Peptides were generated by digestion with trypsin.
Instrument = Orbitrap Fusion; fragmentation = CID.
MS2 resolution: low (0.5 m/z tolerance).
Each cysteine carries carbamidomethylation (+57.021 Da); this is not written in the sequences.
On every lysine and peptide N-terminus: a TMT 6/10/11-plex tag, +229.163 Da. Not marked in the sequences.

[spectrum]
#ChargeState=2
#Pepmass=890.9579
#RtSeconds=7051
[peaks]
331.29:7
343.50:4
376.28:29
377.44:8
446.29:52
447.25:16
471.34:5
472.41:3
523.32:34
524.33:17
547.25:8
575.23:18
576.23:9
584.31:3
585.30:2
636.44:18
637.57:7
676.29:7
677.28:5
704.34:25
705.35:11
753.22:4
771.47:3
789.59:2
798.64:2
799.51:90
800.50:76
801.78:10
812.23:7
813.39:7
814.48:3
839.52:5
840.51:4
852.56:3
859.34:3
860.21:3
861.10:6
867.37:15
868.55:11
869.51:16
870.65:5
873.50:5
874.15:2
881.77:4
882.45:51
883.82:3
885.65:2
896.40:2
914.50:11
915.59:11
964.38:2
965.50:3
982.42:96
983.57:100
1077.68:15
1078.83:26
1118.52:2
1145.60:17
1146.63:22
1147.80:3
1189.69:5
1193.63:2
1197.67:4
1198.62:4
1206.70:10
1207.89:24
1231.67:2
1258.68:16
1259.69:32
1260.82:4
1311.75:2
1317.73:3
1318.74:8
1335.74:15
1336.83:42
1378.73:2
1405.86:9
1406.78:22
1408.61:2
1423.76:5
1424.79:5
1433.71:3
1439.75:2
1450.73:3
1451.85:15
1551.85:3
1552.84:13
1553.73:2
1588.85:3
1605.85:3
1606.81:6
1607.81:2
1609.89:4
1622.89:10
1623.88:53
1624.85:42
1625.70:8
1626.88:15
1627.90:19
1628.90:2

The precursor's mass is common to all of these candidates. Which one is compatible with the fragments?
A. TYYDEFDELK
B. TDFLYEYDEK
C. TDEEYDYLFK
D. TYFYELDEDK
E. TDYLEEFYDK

It's C: TDEEYDYLFK.

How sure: very strong
Peaks accounted for: 331.29 (b1), 376.28 (y1), 377.44 (y1 isotope), 446.29 (b2), 447.25 (b2 isotope), 523.32 (y2), 547.25 (a3), 575.23 (b3), 576.23 (b3 isotope), 636.44 (y3), 637.57 (y3 isotope), 676.29 (a4), 704.34 (b4), 705.35 (b4 isotope), 799.51 (y4), 867.37 (b5), 882.45 (precursor-H2O++), 914.50 (y5), 964.38 (b6-H2O), 982.42 (b6), 1077.68 (y6), 1145.60 (b7), 1189.69 (y7-NH3), 1206.70 (y7), 1258.68 (b8), 1317.73 (y8-H2O), 1318.74 (y8-NH3), 1335.74 (y8), 1433.71 (y9-NH3), 1450.73 (y9)